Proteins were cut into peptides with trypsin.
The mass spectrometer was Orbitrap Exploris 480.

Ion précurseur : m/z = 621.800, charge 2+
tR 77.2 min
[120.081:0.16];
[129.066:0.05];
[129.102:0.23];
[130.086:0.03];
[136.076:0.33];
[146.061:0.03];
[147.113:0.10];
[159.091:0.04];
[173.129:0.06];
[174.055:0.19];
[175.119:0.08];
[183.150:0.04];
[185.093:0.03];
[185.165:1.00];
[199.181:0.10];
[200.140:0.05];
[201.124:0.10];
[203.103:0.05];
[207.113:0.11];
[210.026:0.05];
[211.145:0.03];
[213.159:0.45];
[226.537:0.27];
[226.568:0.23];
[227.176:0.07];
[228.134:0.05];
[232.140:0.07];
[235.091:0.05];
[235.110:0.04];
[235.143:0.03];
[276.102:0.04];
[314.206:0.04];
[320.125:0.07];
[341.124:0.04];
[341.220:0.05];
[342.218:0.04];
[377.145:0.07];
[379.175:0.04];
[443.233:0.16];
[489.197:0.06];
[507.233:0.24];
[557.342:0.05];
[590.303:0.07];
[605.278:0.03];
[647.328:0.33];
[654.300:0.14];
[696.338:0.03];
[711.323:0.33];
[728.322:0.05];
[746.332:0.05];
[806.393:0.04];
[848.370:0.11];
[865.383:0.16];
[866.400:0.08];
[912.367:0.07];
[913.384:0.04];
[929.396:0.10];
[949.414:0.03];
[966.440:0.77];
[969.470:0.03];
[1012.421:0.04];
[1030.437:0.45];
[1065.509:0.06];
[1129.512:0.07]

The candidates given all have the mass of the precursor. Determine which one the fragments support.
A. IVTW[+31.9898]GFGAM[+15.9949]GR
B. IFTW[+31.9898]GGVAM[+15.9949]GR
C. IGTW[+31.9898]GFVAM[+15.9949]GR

A
In terms of matched b and y ions, the counts are 11 for A, 4 for B and 5 for C.

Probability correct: 90%
Matched peaks: 120.081 = Imm-F | 129.066 = internal-GA | 159.091 = Imm-W | 173.129 = internal-VT-CO | 175.119 = y1 | 185.165 = a2 | 201.124 = internal-VT | 213.159 = b2 | 232.140 = y2 | 276.102 = internal-GAM[+15.9949] | 314.206 = b3 | 320.125 = internal-TW[+31.9898] | 377.145 = internal-TW[+31.9898]G | 379.175 = y3 | 443.233 = y5-CH4SO | 507.233 = y5 | 590.303 = y6-CH4SO | 647.328 = y7-CH4SO | 654.300 = y6 | 711.323 = y7 | 912.367 = y8-NH3 | 929.396 = y8 | 966.440 = y9-CH4SO | 1012.421 = y9-H2O | 1030.437 = y9 | 1065.509 = y10-CH4SO | 1129.512 = y10